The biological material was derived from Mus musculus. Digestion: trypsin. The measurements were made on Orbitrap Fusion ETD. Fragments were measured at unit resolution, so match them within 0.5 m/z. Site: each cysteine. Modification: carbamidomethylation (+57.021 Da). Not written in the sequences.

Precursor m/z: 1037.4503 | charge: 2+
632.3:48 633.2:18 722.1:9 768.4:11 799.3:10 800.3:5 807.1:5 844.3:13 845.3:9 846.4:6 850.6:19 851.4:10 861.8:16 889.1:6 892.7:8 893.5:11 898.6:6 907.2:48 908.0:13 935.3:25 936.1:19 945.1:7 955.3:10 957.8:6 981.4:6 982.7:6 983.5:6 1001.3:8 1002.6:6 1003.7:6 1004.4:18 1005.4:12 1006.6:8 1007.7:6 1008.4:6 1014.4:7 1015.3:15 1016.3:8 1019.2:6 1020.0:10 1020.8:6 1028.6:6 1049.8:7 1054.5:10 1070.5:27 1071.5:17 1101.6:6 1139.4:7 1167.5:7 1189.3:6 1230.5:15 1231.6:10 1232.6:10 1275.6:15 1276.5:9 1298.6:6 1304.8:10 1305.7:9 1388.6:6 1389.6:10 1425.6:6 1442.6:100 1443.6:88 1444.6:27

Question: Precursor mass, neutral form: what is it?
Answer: First m/z − 1.00728, then × 2: 2072.886 Da.

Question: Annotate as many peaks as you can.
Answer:
- 632.3: y5
- 844.3: y7 +PD
- 1004.4: y8 +C
- 1275.6: y10 +RD
- 1388.6: y11 +L
- 807.1: y13^2 +SH
- 945.1: y15^2 +FE
- 799.3: b7
- 955.3: b8 +R
- 1070.5: b9 +D
- 1230.5: b10 +C
- 1442.6: b12 +PD
- 850.6: b14^2 +PC
- 907.2: b15^2 +I
- 1425.6: b12-17
- 1028.6: p-18^2
- 633.2: y5 M+1
- 800.3: b7 M+1
- 1005.4: y8 M+1
- 1071.5: b9 M+1
- 1231.6: b10 M+1
- 1276.5: y10 M+1
- 1443.6: b12 M+1

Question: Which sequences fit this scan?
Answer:
1. GQFESHLRDCPDPCIGW (high)

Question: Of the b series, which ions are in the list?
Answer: b7, b8, b9, b10, b12, b14 and b15.

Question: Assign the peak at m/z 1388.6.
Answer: m/z 1388.6 is y11: the last 11 residues (LRDCPDPCIGW), charge 1+.

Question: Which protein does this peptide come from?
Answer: Acid ceramidase (Asah1, Q9WV54), residues 378 to 394.

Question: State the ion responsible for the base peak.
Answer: The signal at m/z 1442.6 corresponds to b12, namely the first 12 residues (GQFESHLRDCPD), charge 1+.